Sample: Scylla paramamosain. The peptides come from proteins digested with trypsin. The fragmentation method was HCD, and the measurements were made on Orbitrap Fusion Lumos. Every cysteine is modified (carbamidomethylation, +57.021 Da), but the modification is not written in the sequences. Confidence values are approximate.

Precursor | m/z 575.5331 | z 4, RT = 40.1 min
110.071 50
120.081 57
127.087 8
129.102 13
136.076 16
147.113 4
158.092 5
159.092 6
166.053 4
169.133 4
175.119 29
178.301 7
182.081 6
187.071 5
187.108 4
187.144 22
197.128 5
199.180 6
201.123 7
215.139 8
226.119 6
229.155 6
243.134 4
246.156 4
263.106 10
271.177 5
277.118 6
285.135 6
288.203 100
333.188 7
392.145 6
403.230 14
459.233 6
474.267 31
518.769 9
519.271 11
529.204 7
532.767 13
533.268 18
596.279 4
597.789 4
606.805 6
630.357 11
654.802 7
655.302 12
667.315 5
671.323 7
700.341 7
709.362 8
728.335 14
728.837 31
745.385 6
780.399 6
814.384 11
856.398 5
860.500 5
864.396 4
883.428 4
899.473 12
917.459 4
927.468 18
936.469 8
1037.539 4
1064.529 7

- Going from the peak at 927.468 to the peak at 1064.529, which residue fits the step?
  The separation is 137.061, consistent with histidine (H) at residue mass 137.059.

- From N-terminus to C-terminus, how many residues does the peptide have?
  A total of 20 residues.

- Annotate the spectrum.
  110.071 H immonium
120.081 F immonium
158.092 y1-NH3
175.119 y1
187.071 int. AD
271.177 y2-NH3
277.118 int. FE
285.135 int. HF
288.203 y2
392.145 int. FED
403.230 y3
474.267 y4
529.204 int. HFED
532.767 b9 2+
597.789 b10-NH3 2+
630.357 y6
667.315 int. PSRPDN
700.341 b6
728.335 b12 2+
745.385 y7
814.384 b7
899.473 a8
927.468 b8
1064.529 b9

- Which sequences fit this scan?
  1) FPSRPDNIHFEDVDGVADIR | 99%

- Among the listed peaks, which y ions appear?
  y1, y2, y3, y4, y6 and y7.

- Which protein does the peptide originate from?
  Tyrosinase copper-binding domain-containing protein (O3P69_015327, A0AAW0T520), residues 285 to 304.

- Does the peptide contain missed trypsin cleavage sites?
  Zero missed sites.